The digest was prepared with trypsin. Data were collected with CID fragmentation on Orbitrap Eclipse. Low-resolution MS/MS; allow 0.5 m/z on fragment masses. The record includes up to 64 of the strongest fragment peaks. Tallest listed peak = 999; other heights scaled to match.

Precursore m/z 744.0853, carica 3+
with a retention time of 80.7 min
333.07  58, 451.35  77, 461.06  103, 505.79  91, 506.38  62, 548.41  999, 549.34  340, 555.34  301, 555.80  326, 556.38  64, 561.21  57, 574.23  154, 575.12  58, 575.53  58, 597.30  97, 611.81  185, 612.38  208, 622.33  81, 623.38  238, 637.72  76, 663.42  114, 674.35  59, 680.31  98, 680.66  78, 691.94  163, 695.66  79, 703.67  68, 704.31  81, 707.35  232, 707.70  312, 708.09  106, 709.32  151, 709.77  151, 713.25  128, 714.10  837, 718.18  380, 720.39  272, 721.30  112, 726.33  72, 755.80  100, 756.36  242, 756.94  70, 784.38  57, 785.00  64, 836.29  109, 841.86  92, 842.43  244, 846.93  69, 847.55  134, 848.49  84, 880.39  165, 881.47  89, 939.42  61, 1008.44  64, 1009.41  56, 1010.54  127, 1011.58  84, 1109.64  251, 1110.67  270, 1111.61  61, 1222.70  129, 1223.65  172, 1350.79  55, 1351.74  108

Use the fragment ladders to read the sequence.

Taking the precursor at m/z 744.0853 with its charge of 3+, we get a neutral mass of 2229.234 Da.

y fragments, read from the C-terminus, starting with one water and one proton (19.018):
y1 451.35: +432.33 = K(+304.21)
y2 548.41: +97.06 = P
y3 663.42: +115.01 = D
y4 720.39: +56.97 = G
y5 880.39: +160.00 = C(+57.02)
y6 1008.44: +128.05 = Q
What is left from the last y ion to MH+: 1221.80 = residues left unassigned

b ions: N-terminus first, starting mass one proton (1.007):
b 847.55: +846.54 = residues left unassigned
b 1010.54: +162.99 = Y
b 1109.64: +99.10 = V
b 1222.70: +113.06 = L/I
b 1350.79: +128.09 = Q

From these steps alone: <846.54>YVLQC(+57.02)GDPK(+304.21). Each L may be isoleucine.

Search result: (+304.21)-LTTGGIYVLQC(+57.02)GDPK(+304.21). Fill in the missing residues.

846.54 Da is (+304.21)-LTTGGI, whose residues add up to 846.514.
The peptide's calculated mass is 2229.232 Da.

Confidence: 0.99
Peak identities: 451.35 = y1 | 505.79 = b7++ | 548.41 = y2 | 549.34 = y2 isotope | 555.80 = b8++ | 561.21 = y7++ | 611.81 = b9++ | 663.42 = y3 | 720.39 = y4 | 721.30 = y4 isotope | 756.36 = b11++ | 784.38 = b12++ | 842.43 = b13++ | 847.55 = b6 | 848.49 = b6 isotope | 880.39 = y5 | 881.47 = y5 isotope | 1008.44 = y6 | 1010.54 = b7 | 1011.58 = b7 isotope | 1109.64 = b8 | 1222.70 = b9 | 1350.79 = b10